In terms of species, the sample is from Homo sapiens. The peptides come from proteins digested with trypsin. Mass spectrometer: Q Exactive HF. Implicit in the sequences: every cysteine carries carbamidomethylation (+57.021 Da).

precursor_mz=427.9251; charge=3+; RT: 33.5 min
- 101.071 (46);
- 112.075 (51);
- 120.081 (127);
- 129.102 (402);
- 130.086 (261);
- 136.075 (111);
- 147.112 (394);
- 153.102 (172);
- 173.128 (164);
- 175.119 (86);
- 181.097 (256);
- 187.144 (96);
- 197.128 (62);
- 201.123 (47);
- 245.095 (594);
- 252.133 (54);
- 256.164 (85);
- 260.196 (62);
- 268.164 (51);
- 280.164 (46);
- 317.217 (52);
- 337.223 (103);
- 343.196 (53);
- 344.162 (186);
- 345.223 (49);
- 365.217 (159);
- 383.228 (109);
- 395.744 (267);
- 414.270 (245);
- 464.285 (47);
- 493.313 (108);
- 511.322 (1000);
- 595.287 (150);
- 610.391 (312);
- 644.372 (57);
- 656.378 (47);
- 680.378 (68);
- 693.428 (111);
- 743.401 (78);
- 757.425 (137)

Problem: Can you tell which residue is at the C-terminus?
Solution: K, lysine.

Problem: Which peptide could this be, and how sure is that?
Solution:
- LKSVPM(ox)VPPGIK (98%)

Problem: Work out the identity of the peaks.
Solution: 129.10 y1-H2O; 130.09 y1-NH3; 147.11 y1; 252.13 internal PPG; 256.16 y5(2+); 260.20 y2; 268.16 internal PGI; 317.22 y3; 344.16 internal VPM(ox); 365.22 internal PPGI; 414.27 y4; 511.32 y5; 595.29 internal PM(ox)VPPG; 610.39 y6; 693.43 y7-CH4SO; 757.43 y7

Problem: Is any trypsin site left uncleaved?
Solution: 1 skipped, after K2.

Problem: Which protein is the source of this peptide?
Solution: Lumican (LUM, P51884), residues 58 to 69.

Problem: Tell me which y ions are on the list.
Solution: y1, y2, y3, y4, y5, y6 and y7.